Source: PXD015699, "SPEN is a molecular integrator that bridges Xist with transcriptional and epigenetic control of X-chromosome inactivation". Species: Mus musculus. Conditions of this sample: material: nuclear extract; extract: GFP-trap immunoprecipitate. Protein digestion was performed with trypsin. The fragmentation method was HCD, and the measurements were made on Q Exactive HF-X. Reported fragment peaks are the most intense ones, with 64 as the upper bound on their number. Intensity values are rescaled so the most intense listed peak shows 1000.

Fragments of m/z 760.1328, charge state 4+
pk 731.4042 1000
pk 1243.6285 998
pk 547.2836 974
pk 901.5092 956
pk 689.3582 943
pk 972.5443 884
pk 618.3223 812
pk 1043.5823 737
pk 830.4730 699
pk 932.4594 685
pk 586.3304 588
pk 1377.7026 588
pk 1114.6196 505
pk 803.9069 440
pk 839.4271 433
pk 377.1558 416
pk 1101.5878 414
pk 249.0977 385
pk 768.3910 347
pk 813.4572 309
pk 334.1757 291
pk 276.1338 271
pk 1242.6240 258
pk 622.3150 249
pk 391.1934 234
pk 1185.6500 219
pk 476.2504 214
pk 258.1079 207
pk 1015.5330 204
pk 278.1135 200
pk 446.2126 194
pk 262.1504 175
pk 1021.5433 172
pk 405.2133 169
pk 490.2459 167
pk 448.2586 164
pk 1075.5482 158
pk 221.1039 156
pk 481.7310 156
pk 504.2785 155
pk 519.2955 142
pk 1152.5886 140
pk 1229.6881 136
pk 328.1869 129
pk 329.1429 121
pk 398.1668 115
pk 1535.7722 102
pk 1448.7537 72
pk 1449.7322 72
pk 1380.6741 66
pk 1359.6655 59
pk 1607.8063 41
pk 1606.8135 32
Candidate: YNTAADALAALVDAAASAPQMDVSKTKESK (prob. 0.90)
Formula: C129H213N35O47S
Explained intensity: 26%
Backbone bonds with an ion: 10 of 29
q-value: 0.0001
Source protein: Nuclear receptor corepressor 1 (Ncor1, Q60974)
Location: 1830-1859
Precursor neutral mass: 3036.502 Da
Residues the ladder does not order: Y1-N2, T3-L11, D13-A14, P19-Q20, D22-K30
Explained peaks:
pk 731.4042 1000 n/a
pk 1243.6285 998 n/a
pk 547.2836 974 n/a
pk 901.5092 956 n/a
pk 689.3582 943 y(12)(2+)
pk 972.5443 884 n/a
pk 618.3223 812 n/a
pk 1043.5823 737 n/a
pk 830.4730 699 n/a
pk 932.4594 685 y(18)(2+)
pk 586.3304 588 n/a
pk 1377.7026 588 y(12)
pk 1114.6196 505 n/a
pk 803.9069 440 y(15)(2+)
pk 839.4271 433 y(16)(2+)
pk 377.1558 416 n/a
pk 1101.5878 414 n/a
pk 249.0977 385 n/a
pk 768.3910 347 y(14)(2+)
pk 813.4572 309 n/a
pk 334.1757 291 n/a
pk 276.1338 271 n/a
pk 1242.6240 258 n/a
pk 622.3150 249 n/a
pk 391.1934 234 n/a
pk 1185.6500 219 n/a
pk 476.2504 214 n/a
pk 258.1079 207 int(AAD)
pk 1015.5330 204 n/a
pk 278.1135 200 b(2)
pk 446.2126 194 n/a
pk 262.1504 175 n/a
pk 1021.5433 172 y(9)
pk 405.2133 169 n/a
pk 490.2459 167 n/a
pk 448.2586 164 n/a
pk 1075.5482 158 b(11)
pk 221.1039 156 n/a
pk 481.7310 156 n/a
pk 504.2785 155 n/a
pk 519.2955 142 n/a
pk 1152.5886 140 y(10)
pk 1229.6881 136 n/a
pk 328.1869 129 int(LVD)
pk 329.1429 121 int(AADA)
pk 398.1668 115 n/a
pk 1535.7722 102 y(14)
pk 1448.7537 72 y(13)
pk 1449.7322 72 n/a
pk 1380.6741 66 n/a
pk 1359.6655 59 n/a
pk 1607.8063 41 y(15) iso1
pk 1606.8135 32 y(15)
Probably co-isolated: GLYAAAAAVLAGVESR (2+), giving y(2) 262.1504, b(3) 334.1757, y(3) 391.1934, b(4) 405.2133, b(5) 476.2504, b(6) 547.2836, b(7) 618.3223, y(7) 731.4042, y(8) 830.4730, b(10) 901.5092, b(11) 972.5443, y(11) 1043.5823, y(12) 1114.6196